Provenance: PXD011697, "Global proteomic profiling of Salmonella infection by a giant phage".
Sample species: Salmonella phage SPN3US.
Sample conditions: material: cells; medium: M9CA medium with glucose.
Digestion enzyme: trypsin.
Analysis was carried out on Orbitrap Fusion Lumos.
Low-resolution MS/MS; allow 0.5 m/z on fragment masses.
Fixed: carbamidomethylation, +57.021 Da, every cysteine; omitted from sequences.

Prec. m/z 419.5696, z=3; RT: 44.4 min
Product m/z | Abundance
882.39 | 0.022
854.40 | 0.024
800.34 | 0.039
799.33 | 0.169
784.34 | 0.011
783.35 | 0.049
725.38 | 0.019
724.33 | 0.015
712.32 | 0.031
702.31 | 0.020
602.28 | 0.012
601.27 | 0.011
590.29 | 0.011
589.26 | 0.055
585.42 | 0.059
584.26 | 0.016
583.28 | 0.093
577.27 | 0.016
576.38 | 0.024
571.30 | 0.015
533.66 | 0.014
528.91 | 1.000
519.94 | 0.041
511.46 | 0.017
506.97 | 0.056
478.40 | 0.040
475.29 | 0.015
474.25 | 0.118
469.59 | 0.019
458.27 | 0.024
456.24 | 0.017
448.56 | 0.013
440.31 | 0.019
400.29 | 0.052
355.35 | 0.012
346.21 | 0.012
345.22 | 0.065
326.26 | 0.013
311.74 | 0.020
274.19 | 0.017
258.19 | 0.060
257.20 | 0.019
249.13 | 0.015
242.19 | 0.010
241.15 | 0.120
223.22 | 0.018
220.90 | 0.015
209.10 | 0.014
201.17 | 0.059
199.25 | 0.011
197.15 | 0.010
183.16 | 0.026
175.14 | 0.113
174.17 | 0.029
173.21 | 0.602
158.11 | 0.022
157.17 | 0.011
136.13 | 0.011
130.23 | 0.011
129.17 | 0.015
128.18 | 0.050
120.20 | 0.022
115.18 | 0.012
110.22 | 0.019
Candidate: SITRPLDEAVR [99%]
Modifications: none | Formula: C53H93N17O18 | Error: -1.2 ppm | Intensity explained: 72% | Measured neutral mass: 1255.687 Da | Residues the ladder does not order: P5-L6, A9-V10
Interpreted peaks: y1-NH3 = 158.11; a2 or y3++ = 173.21; y1 = 175.14; b2-H2O = 183.16; b2 = 201.17; y3 = 345.22; y7++ = 400.29; b4 = 458.27; y4 = 474.25; y4 M+1 = 475.29; y8++ = 478.40; y9-H2O++ = 519.94; y9++ = 528.91; y10-H2O++ = 576.38; y10++ = 585.42; y5 = 589.26; y5 M+1 = 590.29; b7 = 783.35; b7 M+1 = 784.34; y7 = 799.33; y7 M+1 = 800.34